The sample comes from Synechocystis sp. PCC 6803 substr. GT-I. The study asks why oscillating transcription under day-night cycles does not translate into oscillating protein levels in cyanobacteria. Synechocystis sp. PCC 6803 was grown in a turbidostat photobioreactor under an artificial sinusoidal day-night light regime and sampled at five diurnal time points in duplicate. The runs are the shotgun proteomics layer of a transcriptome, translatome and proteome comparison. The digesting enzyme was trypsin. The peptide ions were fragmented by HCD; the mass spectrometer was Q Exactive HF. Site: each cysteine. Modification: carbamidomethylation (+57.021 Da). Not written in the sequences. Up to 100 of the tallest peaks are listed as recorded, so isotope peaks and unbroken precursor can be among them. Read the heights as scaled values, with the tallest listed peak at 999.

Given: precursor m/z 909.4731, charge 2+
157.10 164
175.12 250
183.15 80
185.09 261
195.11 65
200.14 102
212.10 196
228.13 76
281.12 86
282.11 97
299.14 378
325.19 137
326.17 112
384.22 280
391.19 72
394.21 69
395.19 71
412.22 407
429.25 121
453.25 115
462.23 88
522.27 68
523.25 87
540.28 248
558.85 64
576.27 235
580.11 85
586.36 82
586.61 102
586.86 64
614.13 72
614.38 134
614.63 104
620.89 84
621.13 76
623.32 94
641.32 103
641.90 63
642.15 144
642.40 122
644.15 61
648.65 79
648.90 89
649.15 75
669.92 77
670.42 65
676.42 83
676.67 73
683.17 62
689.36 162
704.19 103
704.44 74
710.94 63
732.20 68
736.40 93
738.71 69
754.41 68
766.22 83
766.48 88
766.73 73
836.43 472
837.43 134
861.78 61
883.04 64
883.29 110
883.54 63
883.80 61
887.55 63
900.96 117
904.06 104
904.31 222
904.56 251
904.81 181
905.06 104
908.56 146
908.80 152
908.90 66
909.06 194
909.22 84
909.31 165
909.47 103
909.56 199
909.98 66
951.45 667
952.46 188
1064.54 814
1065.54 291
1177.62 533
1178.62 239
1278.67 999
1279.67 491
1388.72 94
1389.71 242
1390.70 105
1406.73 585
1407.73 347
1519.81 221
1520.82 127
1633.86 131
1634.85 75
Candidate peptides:
  SPNLQTLLDFINATDR	99%
PTMs: none | Theoretical neutral mass: 1816.9319 Da | Share of listed intensity explained: 68% | Bonds covered: 13 of 15 | Source protein: Uncharacterized protein (slr5071, Q6ZEQ9) | Location: 44-59 | Measured neutral mass: 1816.932 Da | Order not fixed by the main ion series: S1-P2, T14-D15
Fragment assignments: y1 at 175.12, y3 at 391.19, y4 at 462.23, y5 at 576.27, y6 at 689.36, y7 at 836.43, y8 at 951.45, y9 at 1064.54, y10 at 1177.62, y11 at 1278.67, y12 at 1406.73, y13 at 1519.81, y14 at 1633.86, b2 at 185.09, b3 at 299.14, b4 at 412.22, b5 at 540.28, b6 at 641.32, b7 at 754.41, y12-18 at 1388.72, y12-17 at 1389.71, b3-18 at 281.12, b3-17 at 282.11, b4-18 at 394.21, b4-17 at 395.19, b5-18 at 522.27, b5-17 at 523.25, b6-18 at 623.32, b7-18 at 736.40, a2 at 157.10, a4 at 384.22, prec-17^2 at 900.96, prec^2 at 909.47, int(NL-28) at 200.14, int(PN) at 212.10, int(NL) at 228.13, int(PNL) at 325.19, int(PNLQ) at 453.25, y7+i at 837.43, prec^2+i at 909.98, y8+i at 952.46, y9+i at 1065.54, y10+i at 1178.62, y11+i at 1279.67, y12-17+i at 1390.70, y12+i at 1407.73, y13+i at 1520.82, y14+i at 1634.85